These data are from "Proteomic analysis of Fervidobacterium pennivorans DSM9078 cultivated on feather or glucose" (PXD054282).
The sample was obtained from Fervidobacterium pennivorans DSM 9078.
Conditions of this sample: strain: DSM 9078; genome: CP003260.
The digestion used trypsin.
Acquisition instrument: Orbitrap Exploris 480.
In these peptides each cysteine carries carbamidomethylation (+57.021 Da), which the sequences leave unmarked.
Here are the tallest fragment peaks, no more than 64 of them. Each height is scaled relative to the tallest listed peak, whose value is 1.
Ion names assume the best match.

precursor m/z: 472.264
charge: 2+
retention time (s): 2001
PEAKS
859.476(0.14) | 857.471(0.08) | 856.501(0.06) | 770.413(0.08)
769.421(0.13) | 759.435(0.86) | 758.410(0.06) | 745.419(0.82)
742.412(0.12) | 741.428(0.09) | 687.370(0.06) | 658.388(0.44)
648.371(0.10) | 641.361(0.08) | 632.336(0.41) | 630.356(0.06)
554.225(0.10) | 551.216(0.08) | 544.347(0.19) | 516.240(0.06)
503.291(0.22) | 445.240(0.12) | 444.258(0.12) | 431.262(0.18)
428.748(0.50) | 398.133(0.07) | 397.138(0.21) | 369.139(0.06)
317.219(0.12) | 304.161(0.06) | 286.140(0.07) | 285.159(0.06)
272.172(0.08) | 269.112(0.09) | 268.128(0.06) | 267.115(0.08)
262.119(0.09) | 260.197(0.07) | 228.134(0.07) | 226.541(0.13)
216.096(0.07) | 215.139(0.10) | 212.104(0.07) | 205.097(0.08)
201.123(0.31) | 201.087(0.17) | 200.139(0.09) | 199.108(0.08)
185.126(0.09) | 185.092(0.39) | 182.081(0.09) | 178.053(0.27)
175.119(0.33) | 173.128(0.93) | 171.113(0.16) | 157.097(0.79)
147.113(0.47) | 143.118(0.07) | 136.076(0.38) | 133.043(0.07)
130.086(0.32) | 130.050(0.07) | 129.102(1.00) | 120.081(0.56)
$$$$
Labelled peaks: 129.102 (y1-H2O); 130.086 (y1-NH3); 147.113 (y1); 157.097 (a2); 185.092 (b2); 260.197 (y2); 268.128 (b3-H2O); 286.140 (b3); 317.219 (y3); 428.748 (y8²⁺); 431.262 (y4); 544.347 (y5); 641.361 (y6-NH3); 658.388 (y6); 741.428 (y7-H2O); 742.412 (y7-NH3); 759.435 (y7)
Likeliest peptide: SPTNLNGIK
Confidence: 99%
Lower-ranked matches: n/a
Chemical formula: C40H70N12O14
Theoretical neutral mass: 942.5134 Da
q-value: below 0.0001
Measured neutral mass: 942.513 Da
Termini: one end was not made by the enzyme
Stretches of unproven order: none